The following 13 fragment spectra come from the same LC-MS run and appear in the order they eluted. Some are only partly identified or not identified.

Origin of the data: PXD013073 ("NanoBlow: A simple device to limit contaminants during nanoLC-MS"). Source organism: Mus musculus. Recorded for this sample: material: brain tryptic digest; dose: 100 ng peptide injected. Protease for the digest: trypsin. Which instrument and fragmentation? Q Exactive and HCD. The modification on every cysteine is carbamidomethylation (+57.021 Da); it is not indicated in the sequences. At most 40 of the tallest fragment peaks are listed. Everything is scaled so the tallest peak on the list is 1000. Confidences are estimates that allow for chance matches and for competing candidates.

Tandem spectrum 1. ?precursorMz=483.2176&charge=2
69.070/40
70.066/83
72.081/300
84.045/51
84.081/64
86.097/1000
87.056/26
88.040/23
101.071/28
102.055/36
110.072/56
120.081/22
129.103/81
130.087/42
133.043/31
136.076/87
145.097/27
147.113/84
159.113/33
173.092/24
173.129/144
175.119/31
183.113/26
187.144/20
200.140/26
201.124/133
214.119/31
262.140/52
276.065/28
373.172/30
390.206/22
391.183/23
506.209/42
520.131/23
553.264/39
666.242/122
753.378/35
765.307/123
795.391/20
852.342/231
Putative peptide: ISVCDEDK
Match confidence: 99%
Not ruled out: nothing close
Annotated peaks:
* 72.08 = immonium V
* 84.05 = immonium E-H2O
* 84.08 = immonium K-NH3
* 86.10 = immonium L/I
* 88.04 = immonium D
* 102.06 = immonium E
* 129.10 = y1-H2O
* 130.09 = y1-NH3
* 133.04 = immonium C(cam)
* 147.11 = y1
* 173.13 = a2
* 183.11 = b2-H2O
* 201.12 = b2
* 262.14 = y2
* 276.07 = int(CD)
* 373.17 = y3-H2O
* 391.18 = y3
* 506.21 = y4
* 520.13 = int(CDED)
* 666.24 = y5
* 765.31 = y6
* 852.34 = y7

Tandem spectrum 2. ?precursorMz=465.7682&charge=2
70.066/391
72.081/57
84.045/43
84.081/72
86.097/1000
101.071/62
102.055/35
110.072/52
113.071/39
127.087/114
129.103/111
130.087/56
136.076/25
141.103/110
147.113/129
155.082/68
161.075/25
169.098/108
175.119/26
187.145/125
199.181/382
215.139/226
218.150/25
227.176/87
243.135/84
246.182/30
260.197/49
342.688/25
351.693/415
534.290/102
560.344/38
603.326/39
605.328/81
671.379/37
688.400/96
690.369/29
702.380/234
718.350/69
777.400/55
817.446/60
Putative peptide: LEQSNIVK
Match confidence: 99%
Not ruled out: nothing close
Annotated peaks:
* 72.08 = immonium V
* 84.05 = immonium E-H2O
* 84.08 = immonium K-NH3
* 86.10 = immonium L/I
* 101.07 = immonium Q
* 102.06 = immonium E
* 129.10 = y1-H2O
* 130.09 = y1-NH3
* 147.11 = y1
* 215.14 = a2
* 243.14 = b2
* 246.18 = y2
* 560.34 = y5
* 671.38 = y6-NH3
* 688.40 = y6
* 817.45 = y7

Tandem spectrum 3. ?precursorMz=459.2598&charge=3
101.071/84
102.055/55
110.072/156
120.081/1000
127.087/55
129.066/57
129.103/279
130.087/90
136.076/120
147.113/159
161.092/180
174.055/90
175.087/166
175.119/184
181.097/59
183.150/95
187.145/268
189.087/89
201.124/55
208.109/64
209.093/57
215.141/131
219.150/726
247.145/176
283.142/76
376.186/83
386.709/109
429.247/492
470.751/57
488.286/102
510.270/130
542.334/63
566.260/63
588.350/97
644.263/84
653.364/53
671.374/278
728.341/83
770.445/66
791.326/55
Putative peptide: QPPLGGSGLLHGSR
Match confidence: 60%
Not ruled out: nothing close
Annotated peaks:
* 101.07 = a1
* 110.07 = immonium H
* 175.12 = y1
* 208.11 = b2-H2O
* 209.09 = b2-NH3
* 470.75 = y10++

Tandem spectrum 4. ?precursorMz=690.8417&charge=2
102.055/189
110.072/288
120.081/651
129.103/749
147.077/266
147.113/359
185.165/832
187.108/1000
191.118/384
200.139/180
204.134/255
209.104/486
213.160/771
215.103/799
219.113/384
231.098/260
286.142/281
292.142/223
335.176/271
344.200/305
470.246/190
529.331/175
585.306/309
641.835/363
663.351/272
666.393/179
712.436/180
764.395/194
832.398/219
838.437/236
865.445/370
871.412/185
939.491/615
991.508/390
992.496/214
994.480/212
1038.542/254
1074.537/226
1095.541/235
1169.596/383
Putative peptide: DVATETTGTGIMGK
Match confidence: 99%
Not ruled out: nothing close
Annotated peaks:
* 102.06 = immonium E
* 129.10 = y1-H2O
* 147.11 = y1
* 187.11 = a2
* 204.13 = y2
* 215.10 = b2
* 286.14 = b3
* 335.18 = y3
* 663.35 = y7
* 764.40 = y8
* 865.45 = y9
* 994.48 = y10
* 1095.54 = y11

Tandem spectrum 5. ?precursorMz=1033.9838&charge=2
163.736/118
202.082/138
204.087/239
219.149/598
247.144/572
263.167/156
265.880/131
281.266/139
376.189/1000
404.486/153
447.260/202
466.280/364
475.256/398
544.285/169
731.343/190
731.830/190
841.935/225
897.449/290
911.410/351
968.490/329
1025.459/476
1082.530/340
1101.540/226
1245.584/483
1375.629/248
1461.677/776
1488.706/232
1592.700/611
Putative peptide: [+42.0106]-AAYSWWRQPSWMVDNK
Match confidence: 60%
Not ruled out: nothing close
Annotated peaks:
* 376.19 = y3
* 475.26 = y4
* 731.34 = b11++
* 1025.46 = precursor-NH3++
* 1461.68 = b11
* 1592.70 = b12

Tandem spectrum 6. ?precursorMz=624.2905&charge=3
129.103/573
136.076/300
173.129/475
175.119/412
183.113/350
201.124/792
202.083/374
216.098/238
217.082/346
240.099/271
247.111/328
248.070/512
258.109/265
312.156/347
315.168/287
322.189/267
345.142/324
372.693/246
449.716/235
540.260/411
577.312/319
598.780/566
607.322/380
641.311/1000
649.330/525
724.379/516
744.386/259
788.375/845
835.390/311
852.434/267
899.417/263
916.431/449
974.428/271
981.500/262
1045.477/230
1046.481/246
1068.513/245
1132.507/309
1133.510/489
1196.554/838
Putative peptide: SCLSNLPTYSGHFTMR
Match confidence: 90%
Not ruled out: nothing close
Annotated peaks:
* 136.08 = immonium Y
* 175.12 = y1
* 248.07 = b2
* 598.78 = y10++
* 835.39 = y7
* 1196.55 = y10

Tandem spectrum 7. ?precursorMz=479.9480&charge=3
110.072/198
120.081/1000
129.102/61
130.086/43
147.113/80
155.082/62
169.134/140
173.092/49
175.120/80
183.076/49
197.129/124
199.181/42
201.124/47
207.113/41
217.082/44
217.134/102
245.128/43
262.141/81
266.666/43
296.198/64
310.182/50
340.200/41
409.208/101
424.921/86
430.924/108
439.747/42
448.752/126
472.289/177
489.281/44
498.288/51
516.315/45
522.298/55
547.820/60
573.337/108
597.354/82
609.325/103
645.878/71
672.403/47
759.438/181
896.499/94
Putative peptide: FPVVVHSVTPSLR
Match confidence: 99%
Not ruled out: nothing close
Annotated peaks:
* 110.07 = immonium H
* 120.08 = immonium F
* 169.13 = int(PV-CO)
* 175.12 = y1
* 197.13 = int(PV)
* 201.12 = int(VT)
* 217.13 = a2
* 245.13 = b2
* 296.20 = int(PVV)
* 340.20 = b6++
* 430.92 = y12+++
* 439.75 = y8-H2O++
* 448.75 = y8++
* 472.29 = y4
* 489.28 = y9-H2O++
* 498.29 = y9++
* 547.82 = y10++
* 573.34 = y5
* 597.35 = y11++
* 645.88 = y12++
* 672.40 = y6
* 759.44 = y7
* 896.50 = y8

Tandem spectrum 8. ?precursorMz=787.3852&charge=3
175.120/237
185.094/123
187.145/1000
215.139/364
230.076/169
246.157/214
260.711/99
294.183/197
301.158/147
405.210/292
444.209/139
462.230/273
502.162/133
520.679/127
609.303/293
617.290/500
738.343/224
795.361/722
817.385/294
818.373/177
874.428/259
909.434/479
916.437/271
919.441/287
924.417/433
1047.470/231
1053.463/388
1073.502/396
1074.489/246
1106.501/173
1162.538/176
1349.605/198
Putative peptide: TLDNVAIAEEEKMEAVPDTER
Match confidence: 90%
Not ruled out: nothing close
Annotated peaks:
* 175.12 = y1
* 187.15 = a2
* 215.14 = b2
* 230.08 = int(DN)
* 405.21 = y3
* 444.21 = b4
* 617.29 = y5
* 909.43 = y16++
* 916.44 = y8
* 1047.47 = y9
* 1073.50 = y19++

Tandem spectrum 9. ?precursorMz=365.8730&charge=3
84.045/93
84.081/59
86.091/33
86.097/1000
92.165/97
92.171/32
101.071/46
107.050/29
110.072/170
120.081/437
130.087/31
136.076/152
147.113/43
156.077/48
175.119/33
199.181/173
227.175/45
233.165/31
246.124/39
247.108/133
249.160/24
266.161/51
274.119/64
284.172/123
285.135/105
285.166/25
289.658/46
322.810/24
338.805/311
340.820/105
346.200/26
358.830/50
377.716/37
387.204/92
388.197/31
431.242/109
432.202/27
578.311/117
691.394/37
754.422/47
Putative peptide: QYLLFFHK
Match confidence: 99%
Not ruled out: nothing close
Annotated peaks:
* 84.05 = immonium Q-NH3
* 84.08 = immonium K-NH3
* 86.10 = immonium L/I
* 101.07 = a1
* 110.07 = immonium H
* 120.08 = immonium F
* 130.09 = y1-NH3
* 136.08 = immonium Y
* 147.11 = y1
* 199.18 = int(LL-CO)
* 227.18 = int(LL)
* 266.16 = y2-H2O
* 274.12 = b2-H2O
* 284.17 = y2
* 285.14 = int(FH)
* 289.66 = y4++
* 346.20 = y5++
* 387.20 = b3-H2O
* 431.24 = y3
* 432.20 = int(FFH)
* 578.31 = y4
* 691.39 = y5

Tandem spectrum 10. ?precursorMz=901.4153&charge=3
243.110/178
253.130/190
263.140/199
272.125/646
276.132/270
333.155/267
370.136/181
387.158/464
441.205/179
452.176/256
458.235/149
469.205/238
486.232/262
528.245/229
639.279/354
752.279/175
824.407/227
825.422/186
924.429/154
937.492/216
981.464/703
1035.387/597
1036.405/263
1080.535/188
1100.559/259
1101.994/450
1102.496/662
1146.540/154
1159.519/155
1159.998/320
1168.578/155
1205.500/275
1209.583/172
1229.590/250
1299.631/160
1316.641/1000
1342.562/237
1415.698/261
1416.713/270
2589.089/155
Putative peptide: GDVIDPYVCVEIHGIPADCCEQR
Match confidence: 90%
Not ruled out: nothing close
Annotated peaks:
* 272.13 = b3
* 752.28 = y5
* 1035.39 = y8
* 1101.99 = y18++
* 1102.50 = y18++ M+1
* 1159.52 = y19++
* 1205.50 = y10
* 1342.56 = y11

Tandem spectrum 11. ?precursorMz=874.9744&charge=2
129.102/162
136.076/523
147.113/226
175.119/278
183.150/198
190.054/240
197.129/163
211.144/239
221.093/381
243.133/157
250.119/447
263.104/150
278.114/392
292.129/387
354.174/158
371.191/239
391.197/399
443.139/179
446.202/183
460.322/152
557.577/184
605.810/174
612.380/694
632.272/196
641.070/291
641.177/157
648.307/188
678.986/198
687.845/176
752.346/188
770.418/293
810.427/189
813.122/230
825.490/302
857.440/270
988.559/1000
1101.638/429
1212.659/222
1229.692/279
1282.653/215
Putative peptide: NYLEQIYNVPVAAVR
Match confidence: 99%
Not ruled out: nothing close
Annotated peaks:
* 136.08 = immonium Y
* 175.12 = y1
* 197.13 = int(VP)
* 243.13 = int(LE)
* 250.12 = a2
* 278.11 = b2
* 371.19 = int(LEQ)
* 391.20 = b3
* 612.38 = y6
* 648.31 = b5
* 825.49 = y8
* 988.56 = y9
* 1101.64 = y10
* 1212.66 = y11-NH3
* 1229.69 = y11

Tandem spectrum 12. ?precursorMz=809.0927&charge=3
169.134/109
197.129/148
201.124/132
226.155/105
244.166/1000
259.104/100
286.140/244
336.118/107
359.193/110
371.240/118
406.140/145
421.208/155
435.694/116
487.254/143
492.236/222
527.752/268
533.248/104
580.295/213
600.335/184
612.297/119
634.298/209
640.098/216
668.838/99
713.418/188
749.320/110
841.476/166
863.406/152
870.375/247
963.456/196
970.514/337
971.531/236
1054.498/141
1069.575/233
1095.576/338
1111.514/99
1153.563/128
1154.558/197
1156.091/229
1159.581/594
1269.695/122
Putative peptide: NSGM[+15.9949]PPGAAAIAVLPVTLDTPM[+15.9949]NR
Match confidence: 90%
Not ruled out: nothing close
Annotated peaks:
* 259.10 = b3
* 406.14 = b4
* 533.25 = y4
* 580.30 = y10++
* 634.30 = y5
* 749.32 = y6
* 870.38 = b10
* 963.46 = y8
* 1054.50 = b12
* 1095.58 = y10-CH4SO
* 1153.56 = b13
* 1156.09 = y23++
* 1159.58 = y10

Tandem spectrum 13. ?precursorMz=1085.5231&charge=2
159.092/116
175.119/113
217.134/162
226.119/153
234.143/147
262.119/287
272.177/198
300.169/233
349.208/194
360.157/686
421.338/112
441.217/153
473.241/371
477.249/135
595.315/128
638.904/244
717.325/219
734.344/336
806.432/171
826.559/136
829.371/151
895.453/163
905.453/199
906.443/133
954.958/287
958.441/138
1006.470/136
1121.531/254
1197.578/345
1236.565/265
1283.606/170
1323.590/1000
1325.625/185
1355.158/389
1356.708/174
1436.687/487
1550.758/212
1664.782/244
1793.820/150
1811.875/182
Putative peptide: FNPFDLISDSEAVQEETTK
Match confidence: 99%
Not ruled out: nothing close
Annotated peaks:
* 262.12 = b2
* 349.21 = y3
* 360.16 = int(PFD)
* 473.24 = int(PFDL)
* 717.33 = b6-NH3
* 734.34 = b6
* 905.45 = y8
* 906.44 = y16++
* 954.96 = y17++
* 1121.53 = y10
* 1236.57 = y11
* 1323.59 = y12
* 1436.69 = y13
* 1664.78 = y15
* 1793.82 = y16-H2O
* 1811.88 = y16